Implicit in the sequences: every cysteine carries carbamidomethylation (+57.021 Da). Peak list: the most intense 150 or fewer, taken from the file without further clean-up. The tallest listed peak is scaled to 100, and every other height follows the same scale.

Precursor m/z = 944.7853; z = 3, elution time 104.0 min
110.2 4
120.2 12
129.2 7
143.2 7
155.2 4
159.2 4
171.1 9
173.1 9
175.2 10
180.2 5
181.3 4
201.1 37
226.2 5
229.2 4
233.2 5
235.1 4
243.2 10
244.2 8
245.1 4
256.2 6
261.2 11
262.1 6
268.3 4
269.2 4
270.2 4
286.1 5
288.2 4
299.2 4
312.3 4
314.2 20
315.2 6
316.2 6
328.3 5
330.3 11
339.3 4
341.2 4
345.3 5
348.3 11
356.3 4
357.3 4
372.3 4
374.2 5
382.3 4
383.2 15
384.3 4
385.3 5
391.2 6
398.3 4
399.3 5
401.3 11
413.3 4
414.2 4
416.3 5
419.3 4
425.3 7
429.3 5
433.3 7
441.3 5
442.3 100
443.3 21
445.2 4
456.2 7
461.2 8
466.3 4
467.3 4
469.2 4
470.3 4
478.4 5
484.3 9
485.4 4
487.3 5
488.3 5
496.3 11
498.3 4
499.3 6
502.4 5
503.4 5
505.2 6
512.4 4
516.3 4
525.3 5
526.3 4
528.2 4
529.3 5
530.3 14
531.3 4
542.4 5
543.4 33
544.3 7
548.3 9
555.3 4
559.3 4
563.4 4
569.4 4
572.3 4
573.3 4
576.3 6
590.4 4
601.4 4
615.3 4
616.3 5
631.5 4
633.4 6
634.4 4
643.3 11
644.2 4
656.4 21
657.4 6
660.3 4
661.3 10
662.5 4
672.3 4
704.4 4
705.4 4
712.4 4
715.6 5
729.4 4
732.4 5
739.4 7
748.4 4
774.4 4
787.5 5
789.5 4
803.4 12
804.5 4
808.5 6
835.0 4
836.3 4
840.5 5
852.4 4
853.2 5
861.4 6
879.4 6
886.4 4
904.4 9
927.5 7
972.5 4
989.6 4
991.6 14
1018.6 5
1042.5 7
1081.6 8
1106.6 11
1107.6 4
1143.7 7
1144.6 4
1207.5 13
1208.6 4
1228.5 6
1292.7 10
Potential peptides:
#1 AEIFSLFAENNM[Oxidation]ELTDSTM[Oxidation]LTPGLR 0.50
#2 AEIFSLFAENNM[Oxidation]ELTDSTM[Oxidation]LTPGIR 0.50
Marked peaks for the first candidate: immonium F 120.2; a2 or y3++ 173.1; y1 175.2; b2 201.1; y2 288.2; b3 314.2; y3 345.3; y4 442.3; b4 461.2; y9++ 496.3; b5-H2O 530.3; b5-H2O M+1 531.3; y5 543.4; y5 M+1 544.3; b5 548.3; b6-H2O 643.3; b6-H2O M+1 644.2; y6 656.4; y6 M+1 657.4; b6 or y12++ 661.3; y7 803.4; y7 M+1 804.5; b7 808.5; y9 991.6; y10 1106.6; y10 M+1 1107.6; y11 1207.5

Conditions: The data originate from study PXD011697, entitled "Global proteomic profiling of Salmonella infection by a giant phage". Sample conditions: organism: Salmonella enterica serovar Typhimurium; material: cells; medium: M9CA medium with glucose. Digestion protease: trypsin. Instrument of acquisition: Orbitrap Fusion Lumos. Fragment m/z values are accurate only to about 0.5.